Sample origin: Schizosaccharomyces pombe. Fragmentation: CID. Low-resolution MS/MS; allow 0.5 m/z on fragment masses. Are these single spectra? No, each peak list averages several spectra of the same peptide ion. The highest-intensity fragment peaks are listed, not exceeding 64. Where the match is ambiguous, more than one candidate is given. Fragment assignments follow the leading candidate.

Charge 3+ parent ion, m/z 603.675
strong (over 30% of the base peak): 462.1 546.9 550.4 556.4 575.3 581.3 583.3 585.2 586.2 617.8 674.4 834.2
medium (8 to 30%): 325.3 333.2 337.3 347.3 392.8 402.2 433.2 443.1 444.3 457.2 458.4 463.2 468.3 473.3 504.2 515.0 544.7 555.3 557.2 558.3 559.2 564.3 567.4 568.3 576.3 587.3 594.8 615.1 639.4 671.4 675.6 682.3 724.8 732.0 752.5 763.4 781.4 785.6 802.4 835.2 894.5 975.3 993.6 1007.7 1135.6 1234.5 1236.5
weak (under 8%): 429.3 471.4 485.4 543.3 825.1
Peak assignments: 347.3 y3 +DGR, 462.1 y4 +D, 575.3 y5 +L, 674.4 y6 +V, 802.4 y7 +Q, 458.4 y8(2+) +L, 515.0 y9(2+) +L, 564.3 y10(2+) +V, 615.1 y11(2+) +T, 671.4 y12(2+) +L, 785.6 y14(2+) +EV, 834.2 y15(2+) +P, 468.3 b5, 581.3 b6 +L, 682.3 b7 +T, 781.4 b8 +V, 894.5 b9 +L, 1007.7 b10 +L, 504.2 b10(2+), 1135.6 b11 +Q, 617.8 b12(2+) +V, 732.0 b14(2+) +LD, 825.1 y15-H2O(2+), 763.4 b8-H2O, 463.2 y4 13C, 576.3 y5 13C, 675.6 y6 13C
Best hit: AAPEVLTVLLQVLDDGR
Certainty: 0.99
Modified residues: none
Elemental formula: C80H137N21O26
Source protein: Heat shock protein 104 (hsp104, O94641)
Position in protein: 698-714
Taxon: Schizosaccharomyces pombe